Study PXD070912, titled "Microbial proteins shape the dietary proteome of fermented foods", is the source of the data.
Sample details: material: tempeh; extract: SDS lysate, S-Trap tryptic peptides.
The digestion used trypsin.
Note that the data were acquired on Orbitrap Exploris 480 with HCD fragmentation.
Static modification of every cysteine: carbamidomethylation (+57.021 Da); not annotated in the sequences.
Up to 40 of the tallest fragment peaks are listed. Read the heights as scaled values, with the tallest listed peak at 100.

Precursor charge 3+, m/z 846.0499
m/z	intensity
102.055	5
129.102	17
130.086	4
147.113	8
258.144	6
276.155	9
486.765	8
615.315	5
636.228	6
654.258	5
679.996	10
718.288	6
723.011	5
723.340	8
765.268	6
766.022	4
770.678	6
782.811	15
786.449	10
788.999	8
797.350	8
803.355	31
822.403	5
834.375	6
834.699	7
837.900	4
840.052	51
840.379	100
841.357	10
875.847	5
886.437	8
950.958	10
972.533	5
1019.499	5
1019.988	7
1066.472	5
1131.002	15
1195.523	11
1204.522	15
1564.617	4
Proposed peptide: [Gln->pyro-Glu]-QEEEHEQREEQEWPRKEEK - 99%
Elemental formula: C106H158N32O41; Mass error: +0.6 ppm; Intensity explained: 76%; Backbone bonds with an ion: 13 of 18; Measured neutral mass: 2535.128 Da; Stretches of unproven order: Q1-E2, R8-E10, P14-K16
Peak labels: 102.055 imm(E), 129.102 y1-18, 130.086 y1-17, 147.113 y1, 258.144 y2-18, 276.155 y2, 486.765 y7^2+, 615.315 y9^2+, 636.228 b5, 654.258 b10^2+, 718.288 b11^2+, 723.011 y16^3+, 723.340 y16^3+ iso1, 765.268 b6, 766.022 y17^3+, 782.811 b12^2+, 786.449 y6, 822.403 y12^2+, 840.052 precursor-18^3+, 840.379 precursor-17^3+, 875.847 b13^2+, 886.437 y13^2+, 950.958 y14^2+, 972.533 y7, 1019.499 y15^2+, 1066.472 b16^2+, 1131.002 b17^2+, 1195.523 b18^2+, 1564.617 b12